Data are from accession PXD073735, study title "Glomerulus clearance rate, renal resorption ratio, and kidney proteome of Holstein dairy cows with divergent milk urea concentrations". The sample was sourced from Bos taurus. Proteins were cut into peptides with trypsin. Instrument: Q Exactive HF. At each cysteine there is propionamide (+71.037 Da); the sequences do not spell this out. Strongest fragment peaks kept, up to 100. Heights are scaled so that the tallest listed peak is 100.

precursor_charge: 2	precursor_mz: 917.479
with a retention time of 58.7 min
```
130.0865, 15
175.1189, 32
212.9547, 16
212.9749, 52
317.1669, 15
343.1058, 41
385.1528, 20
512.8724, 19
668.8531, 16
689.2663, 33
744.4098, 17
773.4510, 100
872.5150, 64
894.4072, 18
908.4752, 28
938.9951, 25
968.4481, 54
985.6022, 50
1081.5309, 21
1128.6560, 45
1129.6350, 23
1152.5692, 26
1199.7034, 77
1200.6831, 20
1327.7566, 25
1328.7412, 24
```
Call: QGCFQAE[Methyl]IVPVTTTVR
Confidence in the match: low, 40%
Other candidates: none close
Precursor neutral mass: 1832.943 Da
Interpreted peaks:
773.4510,y(7)+
1199.7034,y(11)+
872.5150,y(8)+
985.6022,y(9)+
1128.6560,y(10)+
343.1058,b(3)-NH3+
689.2663,b(6)-NH3+
175.1189,y(1)+
908.4752,precursor-H2O++
1327.7566,y(12)+